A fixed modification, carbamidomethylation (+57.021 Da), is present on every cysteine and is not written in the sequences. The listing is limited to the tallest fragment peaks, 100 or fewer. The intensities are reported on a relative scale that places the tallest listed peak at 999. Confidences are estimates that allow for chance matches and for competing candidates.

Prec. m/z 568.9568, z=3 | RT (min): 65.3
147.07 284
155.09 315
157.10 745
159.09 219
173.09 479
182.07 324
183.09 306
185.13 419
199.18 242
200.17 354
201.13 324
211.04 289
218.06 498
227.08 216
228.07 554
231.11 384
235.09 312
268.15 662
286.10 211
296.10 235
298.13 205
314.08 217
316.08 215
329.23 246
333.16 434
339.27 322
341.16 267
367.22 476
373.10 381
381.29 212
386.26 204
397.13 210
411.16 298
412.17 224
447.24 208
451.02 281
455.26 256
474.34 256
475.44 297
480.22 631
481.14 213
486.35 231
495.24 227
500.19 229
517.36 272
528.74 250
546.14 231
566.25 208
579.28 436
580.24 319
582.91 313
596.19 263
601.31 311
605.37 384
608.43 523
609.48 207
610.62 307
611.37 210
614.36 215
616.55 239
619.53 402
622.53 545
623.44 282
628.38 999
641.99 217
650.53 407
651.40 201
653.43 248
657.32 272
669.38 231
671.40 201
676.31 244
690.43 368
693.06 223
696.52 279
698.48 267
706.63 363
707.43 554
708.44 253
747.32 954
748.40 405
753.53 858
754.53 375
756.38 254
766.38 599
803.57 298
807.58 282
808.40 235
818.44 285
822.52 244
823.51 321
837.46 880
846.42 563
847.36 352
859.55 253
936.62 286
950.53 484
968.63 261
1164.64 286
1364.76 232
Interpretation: INLAEDVLAWEHER(+10.01)
Match confidence: 99%
Matched intensity: 15%
Cleavages seen: 8 of 13
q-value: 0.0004
Precursor neutral mass: 1703.849 Da
Fragment assignments:
y1 185.13
y2 314.08
y5 766.38
y6 837.46
y7 950.53
y9 1164.64
y9++ 582.91
y11 1364.76
b2 228.07
b3 341.16
b12++ 696.52
a2 200.17
immonium W 159.09

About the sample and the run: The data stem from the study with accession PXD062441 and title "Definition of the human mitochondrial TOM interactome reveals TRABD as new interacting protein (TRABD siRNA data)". Sample from Homo sapiens. Sample details: strain: HEK293 Flp-In T-REx; material: whole cell lysate; medium: SILAC DMEM high glucose with 10% dialyzed FBS; time: 72 h after siRNA transfection; silac mix: TRABD siRNA versus non-targeting siRNA. Proteolysis was carried out with trypsin. The peptide ions were fragmented by HCD; the mass spectrometer was Orbitrap Ascend. The fragment scans are low resolution (about ±0.5 m/z).